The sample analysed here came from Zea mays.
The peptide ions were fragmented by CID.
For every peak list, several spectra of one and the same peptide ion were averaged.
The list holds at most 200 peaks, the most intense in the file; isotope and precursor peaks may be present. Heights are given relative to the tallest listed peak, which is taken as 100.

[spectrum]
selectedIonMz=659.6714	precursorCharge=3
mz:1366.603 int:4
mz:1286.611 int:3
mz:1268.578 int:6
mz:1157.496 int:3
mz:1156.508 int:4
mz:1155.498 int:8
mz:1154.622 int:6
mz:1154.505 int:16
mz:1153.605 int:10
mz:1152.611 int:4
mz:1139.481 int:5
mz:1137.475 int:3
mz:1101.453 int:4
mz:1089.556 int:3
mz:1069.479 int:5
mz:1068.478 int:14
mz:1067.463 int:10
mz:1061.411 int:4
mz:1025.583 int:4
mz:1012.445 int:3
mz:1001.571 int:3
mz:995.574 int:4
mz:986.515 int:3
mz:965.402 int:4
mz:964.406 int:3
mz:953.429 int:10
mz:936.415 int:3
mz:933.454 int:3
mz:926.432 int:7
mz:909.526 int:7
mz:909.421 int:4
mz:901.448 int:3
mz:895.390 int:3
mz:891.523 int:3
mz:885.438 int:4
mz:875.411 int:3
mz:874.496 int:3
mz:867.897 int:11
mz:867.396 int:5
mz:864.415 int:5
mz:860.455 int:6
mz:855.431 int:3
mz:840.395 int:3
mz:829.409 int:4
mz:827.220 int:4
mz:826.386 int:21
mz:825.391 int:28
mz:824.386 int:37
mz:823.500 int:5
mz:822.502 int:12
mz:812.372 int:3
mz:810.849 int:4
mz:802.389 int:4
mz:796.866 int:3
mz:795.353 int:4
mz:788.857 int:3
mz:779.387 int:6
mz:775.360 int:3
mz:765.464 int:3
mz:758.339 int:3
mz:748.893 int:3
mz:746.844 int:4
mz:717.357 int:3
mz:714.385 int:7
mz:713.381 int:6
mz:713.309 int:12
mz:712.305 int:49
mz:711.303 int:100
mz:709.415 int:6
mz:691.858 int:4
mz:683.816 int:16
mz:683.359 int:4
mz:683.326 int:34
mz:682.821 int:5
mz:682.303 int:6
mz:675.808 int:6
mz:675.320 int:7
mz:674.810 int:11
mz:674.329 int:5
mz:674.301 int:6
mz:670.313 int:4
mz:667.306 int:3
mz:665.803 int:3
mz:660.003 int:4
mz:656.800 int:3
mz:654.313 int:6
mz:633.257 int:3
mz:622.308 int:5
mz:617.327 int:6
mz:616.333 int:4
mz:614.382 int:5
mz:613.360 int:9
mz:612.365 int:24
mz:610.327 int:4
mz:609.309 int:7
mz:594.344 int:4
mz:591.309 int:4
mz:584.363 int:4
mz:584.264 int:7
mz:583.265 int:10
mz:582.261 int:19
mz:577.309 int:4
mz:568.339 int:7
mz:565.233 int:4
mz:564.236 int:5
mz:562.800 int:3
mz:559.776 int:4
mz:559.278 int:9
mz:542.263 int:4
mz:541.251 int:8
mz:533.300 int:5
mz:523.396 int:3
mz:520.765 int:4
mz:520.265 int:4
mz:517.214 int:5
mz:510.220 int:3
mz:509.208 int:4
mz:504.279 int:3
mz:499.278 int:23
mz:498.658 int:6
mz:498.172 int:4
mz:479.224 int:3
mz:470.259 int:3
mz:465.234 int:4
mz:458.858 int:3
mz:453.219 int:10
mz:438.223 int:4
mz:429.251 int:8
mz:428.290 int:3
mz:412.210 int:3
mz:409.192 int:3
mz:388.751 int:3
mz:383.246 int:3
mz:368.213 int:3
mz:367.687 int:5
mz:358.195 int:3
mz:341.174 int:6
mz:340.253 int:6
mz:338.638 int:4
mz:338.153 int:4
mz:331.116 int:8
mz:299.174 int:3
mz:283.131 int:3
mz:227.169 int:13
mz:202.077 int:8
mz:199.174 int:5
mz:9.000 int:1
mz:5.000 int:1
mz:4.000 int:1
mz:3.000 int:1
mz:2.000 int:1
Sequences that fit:
1. LLISGGAPLSN[Deamidated]EIEEFMR (0.99)
Modified residues: deamidation on N11
Explained intensity: 52%
What each peak is: a2 at 199.17; internal SGG at 202.08; b2 at 227.17; y4-NH3 2+ at 283.13; b3 at 340.25; y3 at 453.22; y4 at 582.26; y4 isotope at 583.27; y4 2nd isotope at 584.26; a7 at 584.36; b7-H2O at 594.34; b7 at 612.37; b7 isotope at 613.36; y11-H2O 2+ at 674.30; y11-NH3 2+ at 674.81; y11-NH3 2+ isotope at 675.32; y11 2+ at 683.33; y11 2+ isotope at 683.82; b8 at 709.42; y5 at 711.30; y5 isotope at 712.31; y5 2nd isotope at 713.31; y15-NH3 2+ at 810.85; b9 at 822.50; b9 isotope at 823.50; y6 at 824.39; y6 isotope at 825.39; y6 2nd isotope at 826.39; y16-NH3 2+ at 867.40; b10-H2O at 891.52; b10 at 909.53; y7-NH3 at 936.42; y7 at 953.43; y8 at 1068.48; y8 isotope at 1069.48; y9-H2O at 1137.48; b12 at 1153.61; b12 isotope at 1154.62; y10 at 1268.58